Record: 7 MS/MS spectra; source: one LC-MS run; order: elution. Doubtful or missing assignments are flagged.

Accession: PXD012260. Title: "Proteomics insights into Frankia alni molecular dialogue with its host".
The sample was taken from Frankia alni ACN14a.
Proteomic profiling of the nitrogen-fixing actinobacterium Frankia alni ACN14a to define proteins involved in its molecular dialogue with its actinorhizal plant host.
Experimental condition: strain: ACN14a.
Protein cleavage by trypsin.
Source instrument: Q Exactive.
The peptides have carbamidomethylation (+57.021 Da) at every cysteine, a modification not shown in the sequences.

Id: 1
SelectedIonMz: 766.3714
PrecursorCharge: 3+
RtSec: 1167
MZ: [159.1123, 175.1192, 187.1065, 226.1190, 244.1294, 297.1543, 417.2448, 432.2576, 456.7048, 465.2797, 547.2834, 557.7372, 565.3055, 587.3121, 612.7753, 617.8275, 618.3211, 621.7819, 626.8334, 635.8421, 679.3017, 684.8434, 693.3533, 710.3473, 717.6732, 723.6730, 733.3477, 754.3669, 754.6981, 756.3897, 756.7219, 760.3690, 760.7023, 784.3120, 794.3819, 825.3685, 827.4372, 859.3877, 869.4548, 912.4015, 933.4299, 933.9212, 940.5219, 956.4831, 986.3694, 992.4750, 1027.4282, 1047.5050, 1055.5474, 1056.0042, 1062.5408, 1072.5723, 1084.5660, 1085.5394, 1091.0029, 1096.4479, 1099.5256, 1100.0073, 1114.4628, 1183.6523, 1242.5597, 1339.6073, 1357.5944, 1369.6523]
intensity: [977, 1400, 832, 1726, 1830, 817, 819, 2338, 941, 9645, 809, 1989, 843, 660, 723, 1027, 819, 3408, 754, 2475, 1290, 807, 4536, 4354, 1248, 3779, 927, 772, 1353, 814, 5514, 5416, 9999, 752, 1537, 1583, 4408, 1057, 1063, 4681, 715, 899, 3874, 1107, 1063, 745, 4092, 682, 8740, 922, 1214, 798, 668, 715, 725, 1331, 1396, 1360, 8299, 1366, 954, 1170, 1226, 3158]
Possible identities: no reliable match

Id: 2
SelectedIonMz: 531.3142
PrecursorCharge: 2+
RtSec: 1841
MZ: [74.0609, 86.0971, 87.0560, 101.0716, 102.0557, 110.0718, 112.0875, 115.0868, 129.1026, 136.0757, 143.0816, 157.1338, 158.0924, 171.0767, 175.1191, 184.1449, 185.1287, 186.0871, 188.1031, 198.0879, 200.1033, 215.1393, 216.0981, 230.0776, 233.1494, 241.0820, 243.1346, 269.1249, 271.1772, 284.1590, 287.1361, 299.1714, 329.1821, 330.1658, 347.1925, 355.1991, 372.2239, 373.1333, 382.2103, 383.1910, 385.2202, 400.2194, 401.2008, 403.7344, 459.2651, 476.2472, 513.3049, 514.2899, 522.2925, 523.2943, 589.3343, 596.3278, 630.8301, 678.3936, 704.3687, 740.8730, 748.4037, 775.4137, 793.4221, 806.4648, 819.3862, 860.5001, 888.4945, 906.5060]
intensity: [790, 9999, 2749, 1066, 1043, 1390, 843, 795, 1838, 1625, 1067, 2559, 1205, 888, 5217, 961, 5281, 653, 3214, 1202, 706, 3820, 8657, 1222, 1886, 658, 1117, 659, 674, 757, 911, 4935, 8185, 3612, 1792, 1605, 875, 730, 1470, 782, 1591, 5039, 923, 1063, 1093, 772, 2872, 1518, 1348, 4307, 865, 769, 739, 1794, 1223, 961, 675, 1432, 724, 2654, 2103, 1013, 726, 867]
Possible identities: unassigned

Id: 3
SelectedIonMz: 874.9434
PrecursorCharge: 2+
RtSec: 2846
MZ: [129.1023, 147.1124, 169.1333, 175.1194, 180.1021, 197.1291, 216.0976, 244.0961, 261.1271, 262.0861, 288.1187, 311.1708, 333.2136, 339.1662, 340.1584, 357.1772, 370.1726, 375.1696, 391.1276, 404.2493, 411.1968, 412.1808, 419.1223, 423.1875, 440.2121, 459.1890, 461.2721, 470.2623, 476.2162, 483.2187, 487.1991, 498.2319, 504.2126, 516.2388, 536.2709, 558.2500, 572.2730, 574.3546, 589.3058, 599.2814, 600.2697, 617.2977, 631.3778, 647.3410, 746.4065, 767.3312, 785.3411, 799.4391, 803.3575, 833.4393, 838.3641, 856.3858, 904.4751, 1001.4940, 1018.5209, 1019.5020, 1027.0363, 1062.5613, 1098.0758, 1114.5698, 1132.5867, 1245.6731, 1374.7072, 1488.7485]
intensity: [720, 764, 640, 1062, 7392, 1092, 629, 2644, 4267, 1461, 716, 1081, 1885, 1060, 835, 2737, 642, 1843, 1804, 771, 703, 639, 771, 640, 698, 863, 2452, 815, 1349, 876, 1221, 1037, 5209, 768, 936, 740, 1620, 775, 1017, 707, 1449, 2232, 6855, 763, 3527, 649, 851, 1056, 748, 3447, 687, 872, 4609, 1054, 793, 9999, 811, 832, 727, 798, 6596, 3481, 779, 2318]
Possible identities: {"LM[Oxidation]NELIDASNGLGASVK isolated at M+1": "probable, 90%"}
Identified fragments: 631.38 (y(7)), 504.21 (b(4)), 261.13 (b(2)), 357.18 (int(NEL)), 461.27 (y(5)), 617.30 (b(5)), 333.21 (y(3)), 375.17 (b(3)), 391.13 (int(M[Oxidation]NE)), 600.27 (b(5)-NH3), 476.22 (a(4)), 197.13 (b(2)-CH4SO), 311.17 (b(3)-CH4SO), 339.17 (int(NEL-H2O)), 1001.49 (y(11)-NH3), 589.31 (a(5)), 470.26 (int(NELI)), 1114.57 (y(12)-NH3), 1018.52 (y(11)), 574.35 (y(6)), 404.25 (y(4)), 147.11 (y(1)), 129.10 (y(1)-H2O), 599.28 (b(5)-H2O), 440.21 (b(4)-CH4SO), 216.10 (int(GAS))

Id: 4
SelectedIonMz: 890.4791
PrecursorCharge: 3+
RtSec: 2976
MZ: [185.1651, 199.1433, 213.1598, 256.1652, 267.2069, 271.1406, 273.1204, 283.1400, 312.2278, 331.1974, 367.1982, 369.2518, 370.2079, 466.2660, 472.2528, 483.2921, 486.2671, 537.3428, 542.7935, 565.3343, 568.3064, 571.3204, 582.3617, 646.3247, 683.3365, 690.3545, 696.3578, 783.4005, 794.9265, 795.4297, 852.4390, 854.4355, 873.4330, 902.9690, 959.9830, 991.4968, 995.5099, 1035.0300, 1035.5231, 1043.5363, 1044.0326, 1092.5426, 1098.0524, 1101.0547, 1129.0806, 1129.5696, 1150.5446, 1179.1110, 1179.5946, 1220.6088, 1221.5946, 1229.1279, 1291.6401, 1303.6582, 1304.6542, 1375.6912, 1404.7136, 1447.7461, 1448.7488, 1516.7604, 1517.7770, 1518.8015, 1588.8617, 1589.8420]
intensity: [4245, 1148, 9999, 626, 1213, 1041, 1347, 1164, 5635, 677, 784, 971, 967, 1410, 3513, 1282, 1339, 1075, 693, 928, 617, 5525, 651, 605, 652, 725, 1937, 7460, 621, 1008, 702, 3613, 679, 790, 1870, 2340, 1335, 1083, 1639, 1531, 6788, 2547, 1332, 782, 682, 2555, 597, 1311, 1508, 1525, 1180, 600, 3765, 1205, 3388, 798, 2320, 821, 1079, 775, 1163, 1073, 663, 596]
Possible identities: no confident match

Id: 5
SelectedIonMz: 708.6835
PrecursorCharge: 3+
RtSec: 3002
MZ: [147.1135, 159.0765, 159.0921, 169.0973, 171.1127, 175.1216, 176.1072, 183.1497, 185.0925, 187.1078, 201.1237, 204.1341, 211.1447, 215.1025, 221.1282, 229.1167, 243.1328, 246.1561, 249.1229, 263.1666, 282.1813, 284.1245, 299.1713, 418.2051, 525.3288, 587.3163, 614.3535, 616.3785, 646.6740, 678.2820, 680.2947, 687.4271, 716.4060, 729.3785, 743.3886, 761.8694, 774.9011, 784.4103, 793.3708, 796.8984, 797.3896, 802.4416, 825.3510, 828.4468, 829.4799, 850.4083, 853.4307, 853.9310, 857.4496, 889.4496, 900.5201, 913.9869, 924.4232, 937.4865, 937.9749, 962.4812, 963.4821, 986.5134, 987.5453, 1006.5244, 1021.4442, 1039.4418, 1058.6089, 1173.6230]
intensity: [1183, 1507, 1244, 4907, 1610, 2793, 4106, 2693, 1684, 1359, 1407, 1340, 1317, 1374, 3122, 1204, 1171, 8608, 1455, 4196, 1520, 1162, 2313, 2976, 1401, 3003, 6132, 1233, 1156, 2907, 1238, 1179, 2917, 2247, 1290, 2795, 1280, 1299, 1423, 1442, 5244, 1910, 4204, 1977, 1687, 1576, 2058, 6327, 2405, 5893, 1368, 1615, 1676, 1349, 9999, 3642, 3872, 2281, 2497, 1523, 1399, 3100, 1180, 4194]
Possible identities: {"HPENEAFVDVSAVDPLEQK": "probable, 90%"}
Identified fragments: 614.35 (y(5)), 825.35 (b(7)), 1039.44 (b(9)), 678.28 (b(6)), 299.17 (y(5)-NH3++), 986.51 (y(9)), 729.38 (y(6)), 828.45 (y(7)), 924.42 (b(8)), 1021.44 (b(9)-H2O), 147.11 (y(1))

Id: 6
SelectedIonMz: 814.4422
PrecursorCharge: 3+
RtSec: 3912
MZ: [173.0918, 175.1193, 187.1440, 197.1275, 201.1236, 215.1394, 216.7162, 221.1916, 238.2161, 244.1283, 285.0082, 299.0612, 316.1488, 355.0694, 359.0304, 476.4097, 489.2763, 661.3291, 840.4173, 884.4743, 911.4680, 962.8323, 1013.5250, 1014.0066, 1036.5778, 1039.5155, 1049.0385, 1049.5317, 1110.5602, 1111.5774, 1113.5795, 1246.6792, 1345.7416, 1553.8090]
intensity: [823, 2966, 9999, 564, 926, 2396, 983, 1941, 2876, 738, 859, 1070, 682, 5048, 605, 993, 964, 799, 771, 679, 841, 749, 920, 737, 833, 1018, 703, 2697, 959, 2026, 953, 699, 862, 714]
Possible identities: no confident match

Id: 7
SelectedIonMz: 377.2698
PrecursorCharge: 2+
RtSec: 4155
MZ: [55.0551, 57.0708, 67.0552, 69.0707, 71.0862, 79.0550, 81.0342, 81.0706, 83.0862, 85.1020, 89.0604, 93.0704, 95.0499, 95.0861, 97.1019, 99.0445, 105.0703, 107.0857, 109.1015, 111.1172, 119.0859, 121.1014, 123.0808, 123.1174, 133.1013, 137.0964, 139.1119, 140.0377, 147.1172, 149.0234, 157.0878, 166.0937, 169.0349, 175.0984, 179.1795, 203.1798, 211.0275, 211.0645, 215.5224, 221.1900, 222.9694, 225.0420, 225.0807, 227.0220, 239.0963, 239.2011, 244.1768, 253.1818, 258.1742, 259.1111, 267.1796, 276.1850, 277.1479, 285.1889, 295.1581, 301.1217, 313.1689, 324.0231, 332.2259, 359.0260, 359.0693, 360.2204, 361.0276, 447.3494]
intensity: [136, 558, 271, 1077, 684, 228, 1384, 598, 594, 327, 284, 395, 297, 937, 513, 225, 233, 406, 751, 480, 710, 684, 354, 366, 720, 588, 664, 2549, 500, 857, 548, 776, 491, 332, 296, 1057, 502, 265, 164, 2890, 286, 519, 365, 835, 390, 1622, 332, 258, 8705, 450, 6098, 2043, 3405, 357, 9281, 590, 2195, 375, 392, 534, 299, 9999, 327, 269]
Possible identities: no reliable match